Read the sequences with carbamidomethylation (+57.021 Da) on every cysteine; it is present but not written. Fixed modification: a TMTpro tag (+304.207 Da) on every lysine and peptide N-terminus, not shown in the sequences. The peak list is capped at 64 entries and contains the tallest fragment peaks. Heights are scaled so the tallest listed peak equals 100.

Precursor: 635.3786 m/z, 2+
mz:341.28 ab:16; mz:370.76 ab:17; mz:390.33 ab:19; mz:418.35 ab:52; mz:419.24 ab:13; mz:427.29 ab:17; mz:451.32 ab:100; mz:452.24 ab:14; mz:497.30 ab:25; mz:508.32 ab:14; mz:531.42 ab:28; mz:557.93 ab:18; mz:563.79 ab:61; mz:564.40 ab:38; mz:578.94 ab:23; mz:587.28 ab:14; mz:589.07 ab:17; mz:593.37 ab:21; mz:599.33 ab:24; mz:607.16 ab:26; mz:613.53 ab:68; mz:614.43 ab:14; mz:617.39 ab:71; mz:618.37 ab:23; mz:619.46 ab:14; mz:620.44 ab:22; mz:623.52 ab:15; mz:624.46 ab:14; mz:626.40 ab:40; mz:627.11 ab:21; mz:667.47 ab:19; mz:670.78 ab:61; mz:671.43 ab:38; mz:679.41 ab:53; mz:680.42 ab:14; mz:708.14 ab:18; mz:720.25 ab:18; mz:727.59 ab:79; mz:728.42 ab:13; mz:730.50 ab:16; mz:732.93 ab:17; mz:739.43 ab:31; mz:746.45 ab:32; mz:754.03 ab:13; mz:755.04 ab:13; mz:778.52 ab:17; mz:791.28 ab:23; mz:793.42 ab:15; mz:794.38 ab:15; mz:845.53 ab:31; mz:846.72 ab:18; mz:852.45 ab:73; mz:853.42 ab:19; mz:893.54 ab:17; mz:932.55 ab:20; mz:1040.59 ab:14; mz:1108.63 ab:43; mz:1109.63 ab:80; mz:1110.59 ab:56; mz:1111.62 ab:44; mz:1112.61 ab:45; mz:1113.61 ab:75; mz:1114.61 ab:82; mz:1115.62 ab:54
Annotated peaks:
ion	m/z
y6	739.43
y7	852.45
b1	418.35
b2	531.42
b4	746.45
b5	845.53
b6	932.55
a1	390.33
p-H2O²⁺	626.40
b1+i	419.24
b5+i	846.72
y7+i	853.42
Assignment: ILSQVSYR
Chance of being right: 90%
Precursor mass error: +1.0 ppm; Source protein: cGMP-inhibited 3',5'-cyclic phosphodiesterase 3A (Pde3a, Q62865); Taxon: Rattus norvegicus

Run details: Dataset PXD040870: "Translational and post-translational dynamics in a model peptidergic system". The sample was obtained from Rattus norvegicus. Experimental condition: strain: Sprague Dawley; material: supraoptic nucleus (neuronal cell bodies); group: treatments mixed within TMT plex: control and 48 h water deprivation; fraction: 12. Proteins were digested with trypsin. Recorded with CID fragmentation (instrument: Orbitrap Fusion Lumos). The fragment scans are low resolution (about ±0.5 m/z).